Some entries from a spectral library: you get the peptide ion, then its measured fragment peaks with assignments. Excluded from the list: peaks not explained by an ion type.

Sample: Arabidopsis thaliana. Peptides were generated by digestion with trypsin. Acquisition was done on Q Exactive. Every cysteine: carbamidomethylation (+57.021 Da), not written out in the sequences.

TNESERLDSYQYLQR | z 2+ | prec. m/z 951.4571
m/z: 136.076, rel: 483, ann: Imm-Y; m/z: 158.093, rel: 73, ann: y1-NH3; m/z: 175.119, rel: 940, ann: y1; m/z: 216.098, rel: 318, ann: b2; m/z: 286.152, rel: 166, ann: y2-NH3; m/z: 303.176, rel: 41, ann: y2; m/z: 579.324, rel: 43, ann: y4; m/z: 671.350, rel: 140, ann: y10²⁺
m/z: 717.328, rel: 38, ann: b6; m/z: 779.402, rel: 284, ann: y12²⁺; m/z: 942.453, rel: 86, ann: p-H2O²⁺; m/z: 942.953, rel: 342, ann: p-NH3²⁺; m/z: 945.422, rel: 732, ann: b8; m/z: 957.478, rel: 999, ann: y7; m/z: 1072.510, rel: 400, ann: y8; m/z: 1185.583, rel: 308, ann: y9
m/z: 1195.540, rel: 36, ann: b10; m/z: 1323.594, rel: 303, ann: b11; m/z: 1540.752, rel: 36, ann: y12-NH3; m/z: 1727.773, rel: 36, ann: b14
Confidence in the match: near certain, 99%